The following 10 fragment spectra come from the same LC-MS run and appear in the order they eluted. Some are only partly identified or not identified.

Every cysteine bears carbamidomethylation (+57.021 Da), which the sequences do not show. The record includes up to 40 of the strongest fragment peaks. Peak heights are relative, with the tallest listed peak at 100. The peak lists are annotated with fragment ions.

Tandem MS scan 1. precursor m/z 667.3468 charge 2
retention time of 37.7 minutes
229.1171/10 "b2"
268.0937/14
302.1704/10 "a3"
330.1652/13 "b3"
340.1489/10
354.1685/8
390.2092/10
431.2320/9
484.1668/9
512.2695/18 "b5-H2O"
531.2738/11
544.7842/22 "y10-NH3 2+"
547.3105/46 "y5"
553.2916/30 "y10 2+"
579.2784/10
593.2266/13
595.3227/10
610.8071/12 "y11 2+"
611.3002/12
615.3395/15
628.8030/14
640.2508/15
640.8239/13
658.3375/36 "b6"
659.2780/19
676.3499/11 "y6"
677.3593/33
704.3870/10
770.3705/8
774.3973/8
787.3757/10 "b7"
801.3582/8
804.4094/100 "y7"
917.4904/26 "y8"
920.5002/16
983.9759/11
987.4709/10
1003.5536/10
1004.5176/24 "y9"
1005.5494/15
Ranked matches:
1. LDTSIQESEIAK	0.99
Modifications: none
Residues whose order the peaks leave open: S8-K12

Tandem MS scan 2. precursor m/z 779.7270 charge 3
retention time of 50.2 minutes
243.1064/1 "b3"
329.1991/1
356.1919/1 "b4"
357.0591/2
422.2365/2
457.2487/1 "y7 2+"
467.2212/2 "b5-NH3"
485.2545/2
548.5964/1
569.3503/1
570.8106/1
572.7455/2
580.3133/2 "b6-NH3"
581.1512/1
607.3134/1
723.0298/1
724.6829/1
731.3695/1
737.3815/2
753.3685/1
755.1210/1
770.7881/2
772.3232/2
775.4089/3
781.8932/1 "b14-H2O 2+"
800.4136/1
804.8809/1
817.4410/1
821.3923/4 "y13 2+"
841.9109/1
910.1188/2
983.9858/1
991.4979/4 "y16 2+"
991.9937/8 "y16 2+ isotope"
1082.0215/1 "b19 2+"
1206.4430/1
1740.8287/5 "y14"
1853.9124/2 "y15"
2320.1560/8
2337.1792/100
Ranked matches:
1. AGNLQIVHNNFTDREPQLDR	0.90
Modifications: none
Residues whose order the peaks leave open: A1-N3, H8-D13, R14-D19

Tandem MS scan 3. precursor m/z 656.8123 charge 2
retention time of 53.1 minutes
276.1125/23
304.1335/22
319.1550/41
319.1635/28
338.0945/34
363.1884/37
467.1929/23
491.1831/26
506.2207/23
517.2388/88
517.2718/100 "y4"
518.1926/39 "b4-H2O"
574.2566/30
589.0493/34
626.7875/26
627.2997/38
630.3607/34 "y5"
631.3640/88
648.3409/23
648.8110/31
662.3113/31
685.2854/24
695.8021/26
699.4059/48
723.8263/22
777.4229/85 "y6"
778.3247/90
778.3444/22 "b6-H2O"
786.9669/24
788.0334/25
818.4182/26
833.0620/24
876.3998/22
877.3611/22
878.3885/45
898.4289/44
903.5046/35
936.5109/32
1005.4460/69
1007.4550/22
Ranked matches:
1. ENEYFIDVQR	0.90
Modifications: none
Residues whose order the peaks leave open: E1-Y4, D7-R10

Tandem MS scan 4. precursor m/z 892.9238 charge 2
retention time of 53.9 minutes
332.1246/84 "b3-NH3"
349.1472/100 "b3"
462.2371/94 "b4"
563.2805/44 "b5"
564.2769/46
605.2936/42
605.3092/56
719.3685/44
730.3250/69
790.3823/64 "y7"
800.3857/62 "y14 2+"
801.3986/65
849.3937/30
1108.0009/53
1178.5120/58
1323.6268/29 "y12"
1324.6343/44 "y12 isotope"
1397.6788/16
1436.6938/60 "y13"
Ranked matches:
1. NAYITNGNFSVVDENK	0.90
Modifications: none
Residues whose order the peaks leave open: N1-A2, N6-F9, S10-K16

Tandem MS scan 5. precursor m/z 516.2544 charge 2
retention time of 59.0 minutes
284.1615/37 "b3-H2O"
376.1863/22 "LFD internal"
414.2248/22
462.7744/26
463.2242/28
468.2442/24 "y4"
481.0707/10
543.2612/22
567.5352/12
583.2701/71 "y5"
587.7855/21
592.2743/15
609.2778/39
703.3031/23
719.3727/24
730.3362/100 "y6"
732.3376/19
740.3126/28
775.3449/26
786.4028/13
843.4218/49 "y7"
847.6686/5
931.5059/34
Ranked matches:
1. STLFDSFSK	0.99
Modifications: none
Residues whose order the peaks leave open: S1-T2, S6-K9

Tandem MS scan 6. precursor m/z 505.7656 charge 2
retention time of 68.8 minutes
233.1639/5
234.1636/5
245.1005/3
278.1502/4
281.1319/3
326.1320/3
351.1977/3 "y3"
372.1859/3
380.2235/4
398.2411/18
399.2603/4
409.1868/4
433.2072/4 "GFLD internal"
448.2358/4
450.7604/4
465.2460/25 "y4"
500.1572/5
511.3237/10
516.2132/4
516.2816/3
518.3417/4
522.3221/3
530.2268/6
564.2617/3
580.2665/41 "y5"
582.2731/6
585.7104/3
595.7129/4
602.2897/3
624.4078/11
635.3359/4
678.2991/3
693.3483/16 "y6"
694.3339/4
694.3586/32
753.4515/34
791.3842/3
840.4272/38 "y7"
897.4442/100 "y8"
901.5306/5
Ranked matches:
1. IGFLDNFGK	0.90
Modifications: none
Residues whose order the peaks leave open: F7-K9

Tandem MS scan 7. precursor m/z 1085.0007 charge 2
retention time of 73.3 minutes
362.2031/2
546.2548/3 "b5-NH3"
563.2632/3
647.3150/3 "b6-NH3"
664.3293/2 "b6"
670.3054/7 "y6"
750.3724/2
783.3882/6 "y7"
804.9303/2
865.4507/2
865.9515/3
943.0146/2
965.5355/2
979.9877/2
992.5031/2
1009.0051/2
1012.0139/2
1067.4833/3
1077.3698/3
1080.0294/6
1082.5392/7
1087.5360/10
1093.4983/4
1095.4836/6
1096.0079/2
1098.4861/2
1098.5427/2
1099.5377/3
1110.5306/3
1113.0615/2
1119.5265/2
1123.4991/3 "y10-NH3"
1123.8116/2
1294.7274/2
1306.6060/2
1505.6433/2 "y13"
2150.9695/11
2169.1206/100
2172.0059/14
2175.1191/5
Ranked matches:
1. ISTNFTSDYLDELGSESYK	0.60
2. none of these	0.40

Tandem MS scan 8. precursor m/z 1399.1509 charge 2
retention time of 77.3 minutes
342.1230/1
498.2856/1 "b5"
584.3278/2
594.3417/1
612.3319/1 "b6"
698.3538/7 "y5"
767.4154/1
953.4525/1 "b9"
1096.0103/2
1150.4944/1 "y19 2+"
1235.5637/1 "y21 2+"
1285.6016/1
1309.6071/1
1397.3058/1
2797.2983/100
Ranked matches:
1. EVVGINPDEYIEMSSFTTSPYYQK	0.60
2. none of these	0.40

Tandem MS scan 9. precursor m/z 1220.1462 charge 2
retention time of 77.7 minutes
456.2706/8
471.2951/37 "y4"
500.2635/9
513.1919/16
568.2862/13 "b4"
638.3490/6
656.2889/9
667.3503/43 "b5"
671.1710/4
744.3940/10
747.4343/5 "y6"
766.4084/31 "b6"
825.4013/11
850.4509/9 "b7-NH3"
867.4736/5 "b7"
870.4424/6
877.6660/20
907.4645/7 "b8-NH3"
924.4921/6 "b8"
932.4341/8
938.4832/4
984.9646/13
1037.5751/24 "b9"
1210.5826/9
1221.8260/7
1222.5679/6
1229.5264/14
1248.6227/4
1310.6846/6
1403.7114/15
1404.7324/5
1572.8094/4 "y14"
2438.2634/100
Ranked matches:
1. YLQYVVTGLPNTDEVYLPLNK	0.90
Modifications: none
Residues whose order the peaks leave open: Y1-Y4, P10-V15, Y16-L17, P18-K21

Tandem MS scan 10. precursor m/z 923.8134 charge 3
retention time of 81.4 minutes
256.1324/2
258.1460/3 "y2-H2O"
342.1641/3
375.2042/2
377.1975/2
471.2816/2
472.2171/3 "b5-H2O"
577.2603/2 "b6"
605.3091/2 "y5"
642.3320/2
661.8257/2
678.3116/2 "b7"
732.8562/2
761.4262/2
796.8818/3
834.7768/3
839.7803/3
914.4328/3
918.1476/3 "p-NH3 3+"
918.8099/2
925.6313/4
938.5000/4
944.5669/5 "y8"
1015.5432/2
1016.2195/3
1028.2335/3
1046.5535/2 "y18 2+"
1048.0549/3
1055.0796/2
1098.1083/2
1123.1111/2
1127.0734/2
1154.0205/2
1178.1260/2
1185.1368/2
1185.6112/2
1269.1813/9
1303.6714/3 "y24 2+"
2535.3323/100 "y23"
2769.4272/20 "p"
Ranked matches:
1. YAPASSTSIQQDYDKAVLIISELEK	0.90
Modifications: none
Residues whose order the peaks leave open: P3-S6, S8-V17, S21-K25

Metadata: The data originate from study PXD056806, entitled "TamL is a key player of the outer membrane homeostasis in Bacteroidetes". The analysed material came from Flavobacterium johnsoniae. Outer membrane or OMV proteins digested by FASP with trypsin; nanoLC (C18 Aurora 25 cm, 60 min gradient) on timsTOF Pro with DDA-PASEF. Recorded for this sample: medium: CYE medium. Proteins were proteolysed with trypsin. What were the spectra measured on? timsTOF Pro.